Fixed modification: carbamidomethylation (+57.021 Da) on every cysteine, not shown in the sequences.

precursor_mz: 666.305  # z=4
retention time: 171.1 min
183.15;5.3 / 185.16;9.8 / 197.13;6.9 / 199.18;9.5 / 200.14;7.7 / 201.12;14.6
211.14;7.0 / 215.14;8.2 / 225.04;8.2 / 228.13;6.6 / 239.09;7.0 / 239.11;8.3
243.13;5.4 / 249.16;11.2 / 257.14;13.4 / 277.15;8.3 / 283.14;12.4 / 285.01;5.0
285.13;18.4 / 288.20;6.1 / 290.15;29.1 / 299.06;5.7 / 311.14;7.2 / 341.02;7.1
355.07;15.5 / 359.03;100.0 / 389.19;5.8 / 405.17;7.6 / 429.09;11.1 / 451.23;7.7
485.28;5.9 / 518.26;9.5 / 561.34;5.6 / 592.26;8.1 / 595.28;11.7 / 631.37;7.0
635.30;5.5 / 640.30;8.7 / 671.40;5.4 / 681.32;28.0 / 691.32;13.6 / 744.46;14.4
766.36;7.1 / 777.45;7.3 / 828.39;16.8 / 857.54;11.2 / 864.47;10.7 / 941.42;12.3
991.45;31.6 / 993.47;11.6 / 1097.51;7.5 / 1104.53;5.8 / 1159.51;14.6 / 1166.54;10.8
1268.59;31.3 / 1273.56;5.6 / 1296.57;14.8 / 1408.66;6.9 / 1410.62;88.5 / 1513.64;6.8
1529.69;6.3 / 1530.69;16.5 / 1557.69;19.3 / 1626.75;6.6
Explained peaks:
mz,ion
290.15,y2
405.17,y3
518.26,y4
681.32,y5
828.39,y6
991.45,y7
1104.53,y8
285.13,b2
592.26,b5
691.32,b6
1159.51,b10
1296.57,b11
257.14,a2
1268.59,a11
ID: HFGSYVTHETHN[Deamidated]FIYFYLDDR
ID confidence: 0.50
Could also be: HFGSYVTHETHNFIYFYLDDR as its M+1 isotope, 0.45
Source protein: Dynein light chain (DLC, Q94758); Measured neutral mass: 2661.191 Da

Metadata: Sample organism: Schistosoma mansoni. Recorded for this sample: material: male head; time: adult, 45 days after mouse infection; sex: male. Protein digestion was performed with trypsin.